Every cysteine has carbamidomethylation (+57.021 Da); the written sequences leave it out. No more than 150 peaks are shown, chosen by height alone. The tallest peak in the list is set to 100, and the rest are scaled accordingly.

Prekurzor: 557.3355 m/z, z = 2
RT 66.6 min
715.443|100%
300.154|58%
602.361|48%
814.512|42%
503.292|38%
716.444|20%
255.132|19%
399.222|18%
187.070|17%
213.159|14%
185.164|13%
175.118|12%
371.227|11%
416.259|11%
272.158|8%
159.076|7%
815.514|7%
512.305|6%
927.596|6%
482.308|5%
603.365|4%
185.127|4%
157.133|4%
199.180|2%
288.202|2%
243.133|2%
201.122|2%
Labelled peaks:
- 175.118: y1 +R
- 288.202: y2 +L
- 416.259: y4 +GA
- 503.292: y5 +S
- 602.361: y6 +V
- 715.443: y7 +L
- 814.512: y8 +V
- 927.596: y9 +L
- 187.070: b2 +DA
- 300.154: b3 +L
- 399.222: b4 +V
- 512.305: b5 +L
- 159.076: a2
- 272.158: a3
- 371.227: a4
- 157.133: internal AL-CO
- 185.127: internal AL
- 185.164: internal LV-CO
- 213.159: internal LV
- 603.365: y6 13C
- 716.444: y7 13C
- 815.514: y8 13C
Best match: DALVLVSGALR [0.99]
Matched intensity: 94% | Observed mass: 1112.656 Da | Order not shown by the fragments: D1-A2, G8-A9

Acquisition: Sample conditions: organism: Homo sapiens; material: dental calculus (ancient). The digesting enzyme was trypsin. The peptides were measured on Q Exactive HF.